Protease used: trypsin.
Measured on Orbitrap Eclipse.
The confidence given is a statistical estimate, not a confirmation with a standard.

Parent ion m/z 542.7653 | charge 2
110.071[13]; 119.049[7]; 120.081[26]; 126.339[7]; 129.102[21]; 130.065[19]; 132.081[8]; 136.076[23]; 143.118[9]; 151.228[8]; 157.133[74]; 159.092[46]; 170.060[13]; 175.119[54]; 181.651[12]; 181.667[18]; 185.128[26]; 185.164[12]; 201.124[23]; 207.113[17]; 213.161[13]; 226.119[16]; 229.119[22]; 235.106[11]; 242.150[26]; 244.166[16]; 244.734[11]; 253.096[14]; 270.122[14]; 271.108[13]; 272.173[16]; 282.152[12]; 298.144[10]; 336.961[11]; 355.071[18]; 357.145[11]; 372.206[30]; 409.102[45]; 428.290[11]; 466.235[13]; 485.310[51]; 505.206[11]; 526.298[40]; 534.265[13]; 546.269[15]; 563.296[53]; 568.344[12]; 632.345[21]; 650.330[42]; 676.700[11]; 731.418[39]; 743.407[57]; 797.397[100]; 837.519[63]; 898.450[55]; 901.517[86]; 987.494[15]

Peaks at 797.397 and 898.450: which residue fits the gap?
Spacing 101.053 -> threonine (T), residue mass 101.048.

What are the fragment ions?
{"120.081": "F immonium", "136.076": "Y immonium", "159.092": "W immonium", "175.119": "y1", "270.122": "b2-H2O", "282.152": "y4++", "466.235": "y3", "546.269": "y4-NH3", "563.296": "y4", "650.330": "y5", "797.397": "y6", "898.450": "y7"}

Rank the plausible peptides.
WTFSPQYR
Confidence: confident
Runners-up: none in contention

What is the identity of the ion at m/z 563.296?
m/z: 563.296 | Ion: y4 | Description: the last 4 residues (PQYR), charge 1+